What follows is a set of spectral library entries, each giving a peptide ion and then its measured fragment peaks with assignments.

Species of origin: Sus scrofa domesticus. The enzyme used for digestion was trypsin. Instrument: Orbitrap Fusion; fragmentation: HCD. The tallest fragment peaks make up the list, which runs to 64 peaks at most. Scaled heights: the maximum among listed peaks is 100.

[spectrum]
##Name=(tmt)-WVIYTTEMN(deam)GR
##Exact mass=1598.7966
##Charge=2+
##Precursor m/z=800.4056
Peak | m/z | Abundance % | assignment
1 | 102.055 | 3 | imm. E
2 | 110.071 | 5 | 
3 | 112.087 | 3 | imm. R-NH3
4 | 120.081 | 5 | 
5 | 136.075 | 6 | imm. Y
6 | 158.092 | 8 | y1-NH3
7 | 167.093 | 4 | 
8 | 173.149 | 5 | 
9 | 173.487 | 10 | 
10 | 173.496 | 44 | 
11 | 175.119 | 20 | y1
12 | 175.156 | 3 | 
13 | 176.159 | 5 | 
14 | 183.149 | 3 | 
15 | 188.160 | 5 | 
16 | 215.113 | 8 | y2-NH3
17 | 230.170 | 74 | whole tag
18 | 232.140 | 100 | y2
19 | 232.153 | 4 | 
20 | 248.181 | 9 | 
21 | 301.161 | 6 | 
22 | 301.207 | 4 | 
23 | 329.157 | 4 | y3-H2O
24 | 330.142 | 8 | y3-NH3
25 | 347.168 | 13 | y3
26 | 359.213 | 3 | 
27 | 365.238 | 4 | 
28 | 368.626 | 3 | 
29 | 376.276 | 15 | 
30 | 387.269 | 3 | 
31 | 388.255 | 13 | a1
32 | 416.250 | 29 | b1
33 | 433.296 | 3 | 
34 | 473.328 | 4 | 
35 | 478.208 | 8 | y4
36 | 487.323 | 4 | a2
37 | 489.360 | 3 | 
38 | 515.318 | 27 | b2
39 | 530.350 | 3 | 
40 | 538.701 | 5 | 
41 | 628.402 | 20 | b3
42 | 661.406 | 4 | 
43 | 677.355 | 3 | 
44 | 697.190 | 3 | 
45 | 718.430 | 3 | 
46 | 722.395 | 3 | 
47 | 724.423 | 5 | 
48 | 750.383 | 5 | 
49 | 763.462 | 4 | 
50 | 767.914 | 6 | 
51 | 779.395 | 4 | 
52 | 791.465 | 12 | b4
53 | 882.319 | 3 | 
54 | 892.509 | 4 | b5
55 | 910.987 | 3 | 
56 | 931.519 | 5 | 
57 | 972.408 | 3 | y8
58 | 976.551 | 4 | 
59 | 1085.494 | 5 | y9
60 | 1120.629 | 3 | 
61 | 1122.614 | 3 | 
62 | 1184.558 | 6 | y10
63 | 1442.673 | 3 | 
64 | 1445.688 | 3 | 
Estimated probability: 0.99

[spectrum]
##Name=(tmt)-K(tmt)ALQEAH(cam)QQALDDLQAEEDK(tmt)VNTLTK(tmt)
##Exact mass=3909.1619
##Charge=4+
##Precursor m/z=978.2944
Peak | m/z | Abundance % | assignment
1 | 167.092 | 26 | 
2 | 173.490 | 39 | 
3 | 173.499 | 14 | 
4 | 230.170 | 100 | whole tag
5 | 248.181 | 14 | 
6 | 315.259 | 16 | 
7 | 343.254 | 30 | 
8 | 345.197 | 16 | 
9 | 360.155 | 25 | 
10 | 376.275 | 55 | y1
11 | 446.244 | 21 | 
12 | 477.323 | 10 | y2
13 | 490.322 | 23 | 
14 | 505.318 | 13 | 
15 | 514.830 | 13 | b5 2+
16 | 550.347 | 21 | b6 2+
17 | 554.823 | 32 | 
18 | 555.325 | 38 | 
19 | 561.361 | 17 | 
20 | 631.415 | 29 | y7 2+
21 | 633.389 | 24 | 
22 | 647.389 | 22 | b7 2+
23 | 672.340 | 14 | 
24 | 675.400 | 19 | 
25 | 678.881 | 15 | 
26 | 679.382 | 20 | 
27 | 701.439 | 28 | 
28 | 711.416 | 29 | b8 2+
29 | 759.384 | 11 | 
30 | 775.444 | 23 | b9 2+
31 | 786.382 | 17 | 
32 | 802.485 | 32 | 
33 | 805.495 | 10 | y5
34 | 810.962 | 14 | b10 2+
35 | 816.405 | 16 | 
36 | 838.466 | 20 | 
37 | 858.954 | 14 | 
38 | 859.457 | 16 | 
39 | 864.467 | 33 | 
40 | 892.462 | 20 | 
41 | 900.426 | 30 | 
42 | 909.498 | 23 | 
43 | 917.509 | 10 | 
44 | 925.016 | 11 | b12 2+
45 | 956.508 | 15 | 
46 | 956.828 | 10 | 
47 | 968.531 | 11 | 
48 | 969.026 | 19 | 
49 | 971.490 | 17 | 
50 | 974.048 | 21 | 
51 | 974.292 | 31 | 
52 | 974.542 | 28 | 
53 | 982.530 | 15 | b13 2+
54 | 1012.526 | 12 | 
55 | 1028.649 | 13 | b5
56 | 1031.572 | 10 | y14 2+
57 | 1045.571 | 16 | 
58 | 1089.088 | 11 | y15 2+
59 | 1099.684 | 16 | b6
60 | 1108.638 | 32 | 
61 | 1112.506 | 10 | 
62 | 1116.603 | 10 | 
63 | 1152.587 | 16 | 
64 | 1245.681 | 10 | 
Estimated probability: 0.90